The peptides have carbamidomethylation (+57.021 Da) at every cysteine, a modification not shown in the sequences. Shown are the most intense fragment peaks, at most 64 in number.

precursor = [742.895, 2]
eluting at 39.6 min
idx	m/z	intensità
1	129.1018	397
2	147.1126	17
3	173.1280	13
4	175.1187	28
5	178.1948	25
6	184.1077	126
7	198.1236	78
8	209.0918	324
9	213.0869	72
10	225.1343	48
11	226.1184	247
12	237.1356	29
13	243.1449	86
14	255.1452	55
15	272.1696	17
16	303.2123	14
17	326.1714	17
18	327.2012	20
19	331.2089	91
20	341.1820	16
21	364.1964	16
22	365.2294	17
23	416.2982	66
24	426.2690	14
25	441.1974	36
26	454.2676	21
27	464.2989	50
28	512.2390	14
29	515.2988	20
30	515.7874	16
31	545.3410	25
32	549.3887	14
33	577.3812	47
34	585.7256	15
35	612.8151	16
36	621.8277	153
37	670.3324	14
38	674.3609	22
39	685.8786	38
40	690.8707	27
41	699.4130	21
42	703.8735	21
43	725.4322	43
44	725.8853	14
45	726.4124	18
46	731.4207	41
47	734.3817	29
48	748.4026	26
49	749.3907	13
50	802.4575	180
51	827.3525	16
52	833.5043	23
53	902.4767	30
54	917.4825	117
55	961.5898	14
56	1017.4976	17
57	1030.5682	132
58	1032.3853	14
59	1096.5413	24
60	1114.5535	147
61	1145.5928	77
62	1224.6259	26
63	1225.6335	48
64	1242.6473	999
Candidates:
  NKPDIDAWELRK: 99%
Modified residues: none
Chemical formula: C66H105N19O20
Theoretical neutral mass: 1483.7783 Da
Bond coverage: 11 of 11
Protein: Cytochrome c oxidase subunit 5A, mitochondrial (COX5A, P20674)
Species: Homo sapiens
Cleavage: one end was not made by the enzyme
Labelled peaks:
- 129.1018: y1-H2O
- 147.1126: y1
- 213.0869: int PD
- 225.1343: b2-H2O
- 226.1184: b2-NH3
- 243.1449: b2
- 303.2123: y2
- 326.1714: int PDI
- 341.1820: int KPD
- 416.2982: y3
- 441.1974: int PDID
- 454.2676: int KPDI
- 512.2390: int PDIDA
- 515.7874: y8 2+
- 545.3410: y4
- 621.8277: y10 2+
- 685.8786: y11 2+
- 731.4207: y5
- 734.3817: precursor-NH3 2+
- 802.4575: y6
- 917.4825: y7
- 1030.5682: y8
- 1145.5928: y9
- 1224.6259: y10-H2O
- 1242.6473: y10

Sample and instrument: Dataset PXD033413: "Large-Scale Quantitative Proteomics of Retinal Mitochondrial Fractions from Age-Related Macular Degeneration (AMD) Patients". The specimen is from Homo sapiens. Sample conditions: material: retinal pigment epithelium, organelle-enriched fraction; clinical group: early AMD (Minnesota Grading System stage 2). Enzymatic digestion was performed using trypsin. Instrument: Orbitrap Fusion Lumos.